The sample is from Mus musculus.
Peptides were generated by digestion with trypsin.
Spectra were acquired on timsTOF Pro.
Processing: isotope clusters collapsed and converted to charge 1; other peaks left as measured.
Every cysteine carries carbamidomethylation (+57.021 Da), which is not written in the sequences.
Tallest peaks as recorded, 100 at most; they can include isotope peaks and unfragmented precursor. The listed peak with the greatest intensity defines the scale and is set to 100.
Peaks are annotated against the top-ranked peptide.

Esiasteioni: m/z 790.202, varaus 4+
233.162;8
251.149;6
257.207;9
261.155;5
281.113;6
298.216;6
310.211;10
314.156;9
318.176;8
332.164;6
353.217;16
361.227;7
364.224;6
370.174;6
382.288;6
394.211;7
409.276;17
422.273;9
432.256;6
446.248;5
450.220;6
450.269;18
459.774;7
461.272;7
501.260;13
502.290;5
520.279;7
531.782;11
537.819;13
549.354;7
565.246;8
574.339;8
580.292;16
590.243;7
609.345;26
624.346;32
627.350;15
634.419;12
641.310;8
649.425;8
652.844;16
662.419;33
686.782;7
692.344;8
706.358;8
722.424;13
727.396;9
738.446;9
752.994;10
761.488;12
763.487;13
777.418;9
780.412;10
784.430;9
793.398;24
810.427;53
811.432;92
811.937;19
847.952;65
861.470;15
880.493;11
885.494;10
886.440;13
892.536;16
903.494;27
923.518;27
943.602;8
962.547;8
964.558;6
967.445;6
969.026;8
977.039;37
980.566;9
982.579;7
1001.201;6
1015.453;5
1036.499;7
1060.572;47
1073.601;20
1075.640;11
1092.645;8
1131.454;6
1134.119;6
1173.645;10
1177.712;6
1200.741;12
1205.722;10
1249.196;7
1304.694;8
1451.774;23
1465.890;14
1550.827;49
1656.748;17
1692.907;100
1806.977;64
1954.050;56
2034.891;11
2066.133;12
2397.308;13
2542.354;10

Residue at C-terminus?
Arginine (R).

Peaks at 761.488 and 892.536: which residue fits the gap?
Peak-to-peak difference 131.048; matches methionine (M), residue mass 131.040.

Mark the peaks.
251.15  LH internal
310.21  PVL internal
332.16  MSL internal
353.22  b4
422.27  a5
432.26  b5-H2O
450.27  b5
461.27  SLLF internal
624.35  y5
627.35  PVLVMS internal
652.84  y10++
662.42  b7
761.49  b8
793.40  y6-NH3
810.43  y6
811.43  y13++
811.94  y13++ 13C
892.54  b9
903.49  y15++
923.52  y7
977.04  y16++
1060.57  y8
1092.65  b11
1173.65  y9
1205.72  b12
1304.69  y10
1451.77  y11
1465.89  b14
1550.83  y12
1692.91  y14
2066.13  y17
2397.31  y20

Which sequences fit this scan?
1. VGPVPVLVMSLLFIAAVFMLHIWGKYTR	99%

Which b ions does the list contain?
b4, b5, b7, b8, b9, b11, b12 and b14.

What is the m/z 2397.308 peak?
Ion: y20. m/z: 2397.308. Corresponds to the last 20 residues (MSLLFIAAVFMLHIWGKYTR), charge 1+.

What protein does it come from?
Protein transport protein Sec61 subunit beta (Sec61b, Q9CQS8), residues 68 to 95.

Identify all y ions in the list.
y5, y6, y7, y8, y9, y10, y11, y12, y13, y14, y15, y16, y17 and y20.